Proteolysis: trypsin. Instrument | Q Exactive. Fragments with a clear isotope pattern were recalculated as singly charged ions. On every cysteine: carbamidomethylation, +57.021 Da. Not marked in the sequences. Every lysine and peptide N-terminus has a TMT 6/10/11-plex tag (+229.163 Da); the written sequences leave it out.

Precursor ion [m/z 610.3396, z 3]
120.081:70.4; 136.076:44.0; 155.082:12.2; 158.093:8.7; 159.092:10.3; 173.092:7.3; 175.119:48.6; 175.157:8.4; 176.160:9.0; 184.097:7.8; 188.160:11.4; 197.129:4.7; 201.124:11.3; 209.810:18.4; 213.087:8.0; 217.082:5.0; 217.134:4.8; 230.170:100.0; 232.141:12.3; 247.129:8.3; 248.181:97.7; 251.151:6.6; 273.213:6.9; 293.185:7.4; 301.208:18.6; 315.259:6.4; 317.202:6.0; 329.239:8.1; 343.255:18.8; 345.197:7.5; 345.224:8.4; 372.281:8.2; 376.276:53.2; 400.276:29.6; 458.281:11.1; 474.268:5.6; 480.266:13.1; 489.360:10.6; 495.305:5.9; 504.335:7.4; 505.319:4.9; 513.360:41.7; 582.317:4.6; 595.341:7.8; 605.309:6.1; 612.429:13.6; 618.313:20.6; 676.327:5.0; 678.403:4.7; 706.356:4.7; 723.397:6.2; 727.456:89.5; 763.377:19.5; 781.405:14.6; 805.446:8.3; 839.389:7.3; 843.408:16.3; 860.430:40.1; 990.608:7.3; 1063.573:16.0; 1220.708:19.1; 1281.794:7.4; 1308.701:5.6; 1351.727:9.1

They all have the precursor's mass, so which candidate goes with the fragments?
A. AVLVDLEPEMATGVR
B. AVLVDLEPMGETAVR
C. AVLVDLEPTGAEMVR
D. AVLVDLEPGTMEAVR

D, namely AVLVDLEPGTMEAVR.

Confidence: 0.99
Assigned peaks: 158.093 is y(1)-NH3, 175.119 is y(1), 230.170 is whole tag, 273.213 is a(1), 301.208 is b(1), 345.224 is y(3), 372.281 is a(2), 400.276 is b(2), 474.268 is y(4), 513.360 is b(3), 605.309 is y(5), 612.429 is b(4), 706.356 is y(6), 727.456 is b(5), 763.377 is y(7), 843.408 is y(8)-NH3, 860.430 is y(8)